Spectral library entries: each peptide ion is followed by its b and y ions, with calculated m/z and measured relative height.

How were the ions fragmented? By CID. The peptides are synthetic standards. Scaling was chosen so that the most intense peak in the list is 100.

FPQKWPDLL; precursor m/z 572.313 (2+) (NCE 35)
245.128(11) b2
245.186(11) y2
344.184(1) b5²⁺
360.213(1) y3
373.187(3) b3
392.711(1) b6²⁺
450.224(18) b7²⁺
450.253(18) y7²⁺
457.266(20) y4
498.779(100) y8²⁺
501.282(7) b4
506.766(47) b8²⁺
643.345(9) y5
687.361(11) b5
771.440(13) y6
784.414(2) b6
899.441(21) b7
899.499(21) y7
996.551(2) y8
1012.525(4) b8

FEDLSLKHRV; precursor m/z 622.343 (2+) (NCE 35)
274.187(13) y2
277.118(16) b2
326.716(2) y5²⁺
370.232(10) y6²⁺
392.145(41) b3
411.246(100) y3
426.774(46) y7²⁺
484.288(76) y8²⁺
485.753(1) b8²⁺
505.229(8) b4
539.341(53) y4
548.809(16) y9²⁺
563.804(58) b9²⁺
592.261(13) b5
652.425(29) y5
705.345(12) b6
739.457(55) y6
833.440(9) b7
852.541(16) y7
967.568(20) y8
970.499(1) b8
1096.611(1) y9

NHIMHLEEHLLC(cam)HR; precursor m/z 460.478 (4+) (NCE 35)
156.593(2) y2²⁺
158.074(2) y3³⁺
175.119(16) y1
183.100(4) b3²⁺
233.464(5) y5³⁺
236.608(6) y3²⁺
249.464(4) b6³⁺
252.109(20) b2
279.150(3) y6³⁺
292.478(1) b7³⁺
293.150(12) y4²⁺
312.178(15) y2
317.150(26) b5²⁺
322.164(1) y7³⁺
335.492(1) b8³⁺
349.692(40) y5²⁺
365.178(18) y8³⁺
365.193(18) b3
373.692(9) b6²⁺
381.178(20) b9³⁺
418.221(8) y6²⁺
418.873(28) b10³⁺
438.213(18) b7²⁺
448.559(25) y10³⁺
472.209(77) y3
482.743(14) y7²⁺
492.240(23) y11³⁺
496.234(16) b4
502.735(7) b8²⁺
509.911(4) b12³⁺
529.934(81) y12³⁺
547.264(25) y8²⁺
555.598(8) b13³⁺
571.264(100) b9²⁺
575.621(24) y13³⁺
585.293(61) y4
603.806(69) y9²⁺
627.806(23) b10²⁺
633.293(21) b5
672.336(15) y10²⁺
684.348(5) b11²⁺
698.377(11) y5
737.856(2) y11²⁺
746.377(2) b6
764.363(7) b12²⁺
794.398(1) y12²⁺
835.436(1) y6
875.419(2) b7
1004.462(6) b8
1141.521(1) b9
1254.605(1) b10

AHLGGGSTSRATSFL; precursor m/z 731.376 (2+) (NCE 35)
209.103(12) b2
279.170(4) y2
322.187(36) b3
341.169(2) b8²⁺
366.202(2) y3
379.209(6) b4
436.230(6) b5
462.736(1) b10²⁺
467.250(3) y4
485.254(5) y9²⁺
493.252(5) b6
498.254(4) b11²⁺
513.764(2) y10²⁺
538.287(4) y5
542.275(2) y11²⁺
548.778(26) b12²⁺
580.284(9) b7
592.294(32) b13²⁺
627.328(14) y13²⁺
665.829(79) b14²⁺
681.331(10) b8
694.388(7) y6
695.857(31) y14²⁺
768.363(2) b9
781.420(8) y7
882.468(12) y8
924.465(8) b10
969.500(10) y9
995.502(11) b11
1026.521(13) y10
1083.543(24) y11
1096.549(11) b12
1140.564(100) y12
1183.581(6) b13
1253.648(92) y13
1330.650(1) b14

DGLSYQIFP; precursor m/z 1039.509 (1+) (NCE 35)
373.172(1) b4
376.223(1) y3
504.282(1) y4
536.235(1) b5
664.294(4) b6
667.345(1) y5
754.377(1) y6
777.378(31) b7
867.461(1) y7
924.446(100) b8
924.483(100) y8

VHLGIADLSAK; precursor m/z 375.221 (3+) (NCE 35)
147.113(2) y1
153.095(1) y3²⁺
175.613(1) b3²⁺
204.124(1) b4²⁺
209.637(11) y4²⁺
218.150(7) y2
237.135(3) b2
260.666(9) b5²⁺
267.150(39) y5²⁺
296.184(63) b6²⁺
302.669(100) y6²⁺
305.182(63) y3
350.219(1) b3
353.698(54) b7²⁺
359.211(1) y7²⁺
387.721(2) y8²⁺
407.240(14) b4
410.240(36) b8²⁺
418.266(39) y4
453.756(11) b9²⁺
512.793(1) y10²⁺
520.324(78) b5
533.293(95) y5
591.361(26) b6
604.330(33) y6
706.388(21) b7
717.414(1) y7
819.472(1) b8

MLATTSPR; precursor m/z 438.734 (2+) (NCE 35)
175.119(1) y1
245.132(37) b2
272.172(3) y2
281.153(1) y5²⁺
316.169(16) b3
359.204(10) y3
373.214(1) y7²⁺
417.217(8) b4
460.251(15) y4
518.264(3) b5
561.299(25) y5
605.296(1) b6
632.336(100) y6
702.349(1) b7
745.420(8) y7

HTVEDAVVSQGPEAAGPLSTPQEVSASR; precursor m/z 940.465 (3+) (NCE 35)
262.151(1) y2
327.148(1) b6²⁺
333.188(3) y3
338.182(3) b3
376.682(1) b7²⁺
420.220(21) y4
426.217(2) b8²⁺
437.225(7) y8²⁺
467.225(2) b4
487.749(1) y9²⁺
519.289(6) y5
531.265(1) y10²⁺
562.273(2) b11²⁺
582.252(3) b5
610.799(1) b12²⁺
636.333(57) y12²⁺
648.331(9) y6
653.289(6) b6
664.844(38) y13²⁺
675.320(4) b13²⁺
700.362(9) y14²⁺
710.839(14) b14²⁺
735.881(7) y15²⁺
746.357(29) b15²⁺
752.357(43) b7
774.868(28) b16²⁺
776.390(10) y7
823.394(6) b17²⁺
848.929(17) y17²⁺
851.426(69) b8
873.442(100) y8
877.439(44) y18²⁺
879.936(22) b18²⁺
923.453(46) b19²⁺
974.490(87) y9
984.985(57) y20²⁺
1022.503(1) b21²⁺
1034.519(26) y21²⁺
1061.522(41) y10
1066.516(29) b10
1084.053(1) y22²⁺
1086.532(3) b22²⁺
1119.572(2) y23²⁺
1123.538(11) b11
1151.053(10) b23²⁺
1174.606(2) y11
1200.588(42) b24²⁺
1220.591(1) b12
1241.606(2) y25²⁺
1244.104(7) b25²⁺
1271.659(42) y12
1279.622(7) b26²⁺
1323.138(2) b27²⁺
1328.680(40) y13
1349.633(4) b13
1399.718(14) y14
1420.670(8) b14
1470.755(2) y15
1491.707(25) b15
1548.729(20) b16
1696.850(1) y17
1753.871(1) y18
1758.866(2) b18
1845.898(1) b19
1946.945(2) b20

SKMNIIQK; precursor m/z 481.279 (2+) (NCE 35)
147.113(5) y1
216.134(17) b2
231.112(1) b4²⁺
251.173(1) y4²⁺
275.171(6) y2
308.195(1) y5²⁺
344.197(1) b6²⁺
347.175(8) b3
373.715(1) y6²⁺
388.255(13) y3
408.226(2) b7²⁺
437.763(15) y7²⁺
461.218(4) b4
501.340(6) y4
574.302(9) b5
615.382(28) y5
687.386(13) b6
746.423(100) y6
815.444(15) b7
874.518(1) y7

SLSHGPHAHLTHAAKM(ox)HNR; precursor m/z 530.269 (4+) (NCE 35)
175.119(3) y1
201.123(13) b2
213.111(1) b4²⁺
213.614(1) y3²⁺
234.455(1) y5³⁺
241.622(1) b5²⁺
263.133(1) b8³⁺
287.132(7) y4²⁺
288.155(3) b3
289.162(5) y2
290.148(1) b6²⁺
327.500(1) y8³⁺
346.514(1) b10³⁺
351.179(10) y5²⁺
358.677(12) b7²⁺
380.197(3) b11³⁺
386.698(10) y6²⁺
394.196(8) b8²⁺
398.877(1) y10³⁺
422.216(19) y7²⁺
425.214(7) b4
425.883(26) b12³⁺
426.221(26) y3
444.563(29) y11³⁺
449.562(14) b13³⁺
462.725(16) b9²⁺
468.242(36) y12³⁺
473.241(4) b14³⁺
482.236(12) b5
490.746(12) y8²⁺
513.929(1) y13³⁺
515.939(33) b15³⁺
519.267(27) b10²⁺
541.270(16) y9²⁺
546.279(19) y14³⁺
565.287(100) y15³⁺
569.791(4) b11²⁺
573.256(36) y4
597.812(35) y10²⁺
610.637(47) b17³⁺
610.973(47) y16³⁺
638.321(9) b12²⁺
648.652(8) b18³⁺
666.341(29) y11²⁺
673.839(13) b13²⁺
701.860(20) y12²⁺
709.358(19) b14²⁺
716.347(10) b7
772.388(6) y6
773.405(16) b15²⁺
787.385(9) b8
818.916(7) y14²⁺
843.425(4) y7
847.426(21) y15²⁺
924.443(1) b9
972.474(1) b18²⁺
980.484(2) y8
1037.528(1) b10
1081.532(1) y9
1138.575(1) b11

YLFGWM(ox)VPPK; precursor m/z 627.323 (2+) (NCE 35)
244.166(7) y2
277.155(29) b2
294.165(1) y5²⁺
341.218(56) y3
387.204(1) y6²⁺
424.223(9) b3
440.287(5) y4
481.245(6) b4
489.249(59) y8²⁺
545.791(6) y9²⁺
587.322(12) y5
667.324(5) b5
773.401(15) y6
814.359(6) b6
830.423(45) y7
913.428(54) b7
977.491(100) y8
1010.480(4) b8
1090.575(2) y9
1107.533(1) b9

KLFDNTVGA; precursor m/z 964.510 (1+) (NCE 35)
389.255(2) b3
461.235(2) y5
504.282(34) b4
618.325(11) b5
719.372(10) b6
723.331(1) y7
818.441(100) b7
836.415(5) y8
875.462(37) b8

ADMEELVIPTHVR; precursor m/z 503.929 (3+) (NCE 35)
175.119(2) y1
187.071(8) b2
206.127(1) y3²⁺
274.187(1) y2
305.177(20) y5²⁺
318.112(3) b3
361.719(23) y6²⁺
411.246(13) y3
411.253(13) y7²⁺
447.154(44) b4
467.795(14) y8²⁺
512.294(2) y4
532.317(39) y9²⁺
576.197(4) b5
596.838(39) y10²⁺
609.347(21) y5
662.358(100) y11²⁺
689.281(6) b6
719.872(14) y12²⁺
722.431(4) y6
788.349(10) b7
821.499(1) y7
901.434(3) b8
934.583(1) y8
1099.534(1) b10
1192.668(1) y10

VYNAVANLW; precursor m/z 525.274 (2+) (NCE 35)
205.097(53) y1
263.139(1) b2
318.181(18) y2
377.182(3) b3
432.224(25) y3
448.219(10) b4
503.261(100) y4
547.287(69) b5
602.330(9) y5
618.325(25) b6
673.367(3) y6
732.367(11) b7
787.410(1) y7
845.452(62) b8
950.473(1) y8